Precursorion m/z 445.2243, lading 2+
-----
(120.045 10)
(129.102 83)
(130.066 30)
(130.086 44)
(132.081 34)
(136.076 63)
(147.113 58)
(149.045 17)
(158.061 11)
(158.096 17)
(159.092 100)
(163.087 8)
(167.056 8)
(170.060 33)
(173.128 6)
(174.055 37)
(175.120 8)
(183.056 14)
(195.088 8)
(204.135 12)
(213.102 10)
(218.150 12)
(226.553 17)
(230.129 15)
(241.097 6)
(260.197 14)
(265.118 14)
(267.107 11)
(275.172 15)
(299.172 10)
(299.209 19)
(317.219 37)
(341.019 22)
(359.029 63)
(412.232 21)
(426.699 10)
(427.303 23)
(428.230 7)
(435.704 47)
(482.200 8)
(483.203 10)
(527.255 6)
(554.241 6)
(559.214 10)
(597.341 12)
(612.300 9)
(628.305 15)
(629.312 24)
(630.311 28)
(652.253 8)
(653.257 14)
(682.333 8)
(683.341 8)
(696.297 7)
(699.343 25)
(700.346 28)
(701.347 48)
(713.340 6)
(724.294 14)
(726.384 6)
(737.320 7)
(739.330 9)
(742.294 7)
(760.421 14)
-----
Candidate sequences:
- YEHEIAK, probability 99%
PTMs: none; Elemental formula: C40H60N10O13; Monoisotopic mass: 888.4341 Da; Mass error: -0.1 ppm; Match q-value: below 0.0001; Neutral mass: 888.434 Da; Stretches of unproven order: H3-E4
Assignments: {"129.10": "y(1)-18", "136.08": "immonium Y", "147.11": "y(1)", "130.09": "y(1)-17", "265.12": "a(2)", "597.34": "y(5)", "218.15": "y(2)", "299.17": "y(5)(2+)", "559.21": "b(4)", "726.38": "y(6)"}

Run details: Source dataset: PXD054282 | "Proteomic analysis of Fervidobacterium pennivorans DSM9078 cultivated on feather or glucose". Taxon: Fervidobacterium pennivorans DSM 9078. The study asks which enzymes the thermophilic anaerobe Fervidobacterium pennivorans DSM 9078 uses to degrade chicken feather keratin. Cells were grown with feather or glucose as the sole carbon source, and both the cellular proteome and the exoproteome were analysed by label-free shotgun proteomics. Sample details: strain: DSM 9078; genome: CP003260. Digestion protease: trypsin. The mass spectrometer used for acquisition was Orbitrap Exploris 480.